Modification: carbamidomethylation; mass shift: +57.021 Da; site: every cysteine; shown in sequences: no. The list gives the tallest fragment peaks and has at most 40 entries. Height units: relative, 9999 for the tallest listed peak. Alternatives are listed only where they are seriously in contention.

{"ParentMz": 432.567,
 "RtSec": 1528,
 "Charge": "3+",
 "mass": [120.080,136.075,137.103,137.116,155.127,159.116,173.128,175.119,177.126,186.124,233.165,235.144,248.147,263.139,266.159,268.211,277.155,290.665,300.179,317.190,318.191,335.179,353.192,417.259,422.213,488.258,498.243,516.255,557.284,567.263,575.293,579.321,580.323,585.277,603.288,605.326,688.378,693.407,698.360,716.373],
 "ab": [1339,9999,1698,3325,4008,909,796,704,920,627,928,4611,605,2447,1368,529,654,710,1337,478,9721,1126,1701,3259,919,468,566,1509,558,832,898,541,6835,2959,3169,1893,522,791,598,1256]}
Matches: {"K[+8.0142]ESYSIYVYK[+8.0142]": "99%"}
Elemental formula: C49[13C]12H90N8[15N]4O18
Intensity explained: 82%
Backbone bonds with an ion: 8 of 9
Neutral mass: 1294.679 Da
Fragment annotation:
* 136.075 = Y immonium
* 137.116 = y(1)-H2O
* 155.127 = y(1)
* 235.144 = internal-YV-CO
* 248.147 = b(2)-H2O
* 263.139 = internal-YV
* 266.159 = b(2)
* 277.155 = internal-IY
* 290.665 = y(4)++
* 300.179 = y(2)-H2O
* 318.191 = y(2)
* 335.179 = b(3)-H2O
* 353.192 = b(3)
* 417.259 = y(3)
* 488.258 = a(4)
* 498.243 = b(4)-H2O
* 516.255 = b(4)
* 575.293 = a(5)
* 580.323 = y(4)
* 585.277 = b(5)-H2O
* 603.288 = b(5)
* 688.378 = a(6)
* 693.407 = y(5)
* 698.360 = b(6)-H2O
* 716.373 = b(6)

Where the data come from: Derived from Homo sapiens. Conditions of this sample: strain: PC-3; material: cells; extract: streptavidin pull-down of APEX-biotinylated proteins; silac mix: light empty-vector APEX control and heavy APEX-G3BP1. Cleavage enzyme: trypsin. Mass spectrometer Orbitrap Fusion Lumos, fragmentation HCD.